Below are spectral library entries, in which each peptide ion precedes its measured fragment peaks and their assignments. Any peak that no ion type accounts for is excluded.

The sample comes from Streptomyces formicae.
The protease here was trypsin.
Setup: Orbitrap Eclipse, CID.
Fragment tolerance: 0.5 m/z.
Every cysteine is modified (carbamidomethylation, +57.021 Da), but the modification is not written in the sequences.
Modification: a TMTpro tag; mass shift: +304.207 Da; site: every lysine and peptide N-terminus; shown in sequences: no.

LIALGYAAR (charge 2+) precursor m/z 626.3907
390.2   17 a1
418.3   64 b1
463.2   4 y4-NH3
480.3   8 y4
520.2   8 y5-NH3
531.4   38 b2
602.4   37 b3
603.3   10 b3 isotope
617.4   58 precursor-H2O 2+
650.3   16 y6
715.5   25 b4
721.4   50 y7
772.5   41 b5
834.5   100 y8
835.5   15 y8 isotope
935.6   36 b6
1006.6   36 b7
1077.7   61 b8
1078.7   4 b8 isotope
Assignment confidence: secure, 99%

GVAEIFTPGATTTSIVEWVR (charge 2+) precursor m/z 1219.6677
362.2   4 b1
433.3   5 a2
460.3   5 y3
461.3   17 b2
462.3   3 b2 isotope
532.4   13 b3
533.3   4 b3 isotope
589.4   3 y4
633.4   6 a4
661.4   49 b4
662.4   15 b4 isotope
688.4   4 y5
746.5   5 a5
774.5   42 b5
775.5   20 b5 isotope
888.6   4 y7
893.6   5 a6
921.6   44 b6
922.6   31 b6 isotope
989.6   3 y8
994.6   5 a7
1004.6   18 b7-H2O
1022.6   67 b7
1023.6   51 b7 isotope
1090.6   5 y9
1191.6   8 y10
1247.7   3 b10
1319.7   6 y12
1320.7   10 a11
1399.8   5 y13-NH3
1400.8   2 y13-NH3 isotope
1416.8   100 y13
1517.8   29 y14
1647.9   4 y15-NH3
1664.9   28 y15
1778.0   9 y16
1907.0   4 y17
1978.1   4 y18
1979.0   26 b17
1980.0   17 b17 isotope
Assignment confidence: secure, 99%

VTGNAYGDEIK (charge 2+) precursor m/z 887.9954
376.2   11 a1
404.3   33 b1
451.3   55 y1
505.5   14 b2
562.4   4 b3
564.4   23 y2
675.5   16 y3-H2O
676.4   24 b4
693.5   60 y3
694.6   5 y3 isotope
747.5   36 b5
748.6   3 b5 isotope
790.5   4 y4-H2O
791.5   4 y4-NH3
808.4   7 y4
865.6   51 y5
866.4   12 y5 isotope
879.0   27 precursor-H2O 2+
910.6   24 b6
967.5   10 b7
1010.6   3 y6-H2O
1028.6   36 y6
1029.5   3 y6 isotope
1065.6   5 b8-NH3
1081.5   3 y7-H2O
1082.6   94 b8
1083.6   10 b8 isotope
1099.6   22 y7
1211.6   39 b9
1212.6   7 b9 isotope
1213.6   10 y8
1214.6   3 y8 isotope
1253.6   3 y9-NH3
1270.7   36 y9
1296.7   4 a10
1307.7   3 b10-NH3
1324.7   63 b10
1325.7   13 b10 isotope
1354.7   6 y10-NH3
1371.7   100 y10
1372.7   12 y10 isotope
Assignment confidence: secure, 99%

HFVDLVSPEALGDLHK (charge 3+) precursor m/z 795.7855
294.7   22 y2 2+
402.2   44 b4 2+
408.8   12 y4 2+
437.3   20 y5 2+
442.3   19 b1
451.3   88 y1
452.3   12 y1 isotope
458.8   39 b5 2+
508.3   16 b6 2+
529.3   25 y7 2+
551.9   13 b7 2+
588.4   99 y2
589.2   25 y2 isotope
642.4   100 y9 2+
665.0   29 b9 2+
685.8   41 y10 2+
688.4   23 b3
689.4   13 b3 isotope
700.4   51 b10 2+
735.4   20 y11 2+
757.2   34 b11 2+
803.4   25 b4
816.5   10 y4
842.9   66 b13 2+
873.5   89 y5
874.5   25 y5 isotope
899.5   32 b14 2+ or y14 2+
916.5   25 b5
968.4   39 b15 2+
972.5   19 y15 2+
986.6   23 y6
1015.6   78 b6
1016.5   21 b6 isotope
1057.6   16 y7
1084.6   51 b7-H2O
1102.6   77 b7
1103.6   29 b7 isotope
1283.7   32 y9
1284.8   21 y9 isotope
1370.8   19 y10
1371.8   10 y10 isotope
1469.8   9 y11
1512.8   12 b11
1684.8   21 b13
Assignment confidence: secure, 99%

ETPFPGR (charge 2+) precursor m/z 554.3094
175.1   10 y1
312.2   45 y3-NH3
329.2   17 y3
406.3   7 a1
434.3   66 b1
535.3   30 b2
545.3   86 precursor-H2O 2+
573.4   25 y5
674.4   78 y6
675.2   7 y6 isotope
751.4   15 a4
779.4   100 b4
780.3   7 b4 isotope
933.5   31 b6
Assignment confidence: probable, 85%

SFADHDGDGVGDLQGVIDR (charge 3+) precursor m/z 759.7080
403.2   10 y3
431.6   14 b5 2+
489.2   43 b6 2+
517.8   22 b7 2+
559.3   18 y5
575.3   100 b8 2+
603.8   34 b9 2+
610.3   3 b3
622.4   4 y12 2+
644.3   11 b10-H2O 2+
653.3   39 b10 2+
681.8   4 b11 2+
687.5   14 y6
725.3   38 b4
726.2   10 b4 isotope
739.3   45 b12 2+
800.5   33 y7
801.5   11 y7 isotope
859.9   11 b14 2+
862.4   5 b5
888.4   8 b15 2+
915.4   7 y8
916.4   4 y8 isotope
937.9   9 b16 2+
972.5   56 y9
973.4   10 y9 isotope
1052.5   16 b18 2+
1071.5   8 y10
1128.6   70 y11
1129.6   18 y11 isotope
1225.6   3 y12-H2O
1243.6   7 y12
1300.7   15 y13
1301.6   11 y13 isotope
1415.6   11 y14
1416.6   7 y14 isotope
Assignment confidence: secure, 99%